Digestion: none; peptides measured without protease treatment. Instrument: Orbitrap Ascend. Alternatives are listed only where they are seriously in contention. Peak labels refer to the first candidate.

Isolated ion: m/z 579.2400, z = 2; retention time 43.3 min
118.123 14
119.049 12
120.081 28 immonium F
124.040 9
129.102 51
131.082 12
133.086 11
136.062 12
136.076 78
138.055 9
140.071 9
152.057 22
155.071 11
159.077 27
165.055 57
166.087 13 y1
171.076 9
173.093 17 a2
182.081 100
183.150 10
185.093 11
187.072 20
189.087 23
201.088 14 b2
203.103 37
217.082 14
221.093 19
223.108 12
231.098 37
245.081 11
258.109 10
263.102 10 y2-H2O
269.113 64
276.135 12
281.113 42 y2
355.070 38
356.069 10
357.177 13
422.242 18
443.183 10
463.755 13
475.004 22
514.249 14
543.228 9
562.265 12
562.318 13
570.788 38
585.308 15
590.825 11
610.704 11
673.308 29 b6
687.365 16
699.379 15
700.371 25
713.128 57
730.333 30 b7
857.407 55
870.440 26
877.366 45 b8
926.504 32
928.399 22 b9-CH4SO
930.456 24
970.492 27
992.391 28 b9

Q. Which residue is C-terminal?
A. F, phenylalanine.

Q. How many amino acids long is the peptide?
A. A total of 10 residues.

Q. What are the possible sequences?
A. AEARNMGM(ox)DF [firm]

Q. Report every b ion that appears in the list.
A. b2, b6, b7, b8 and b9.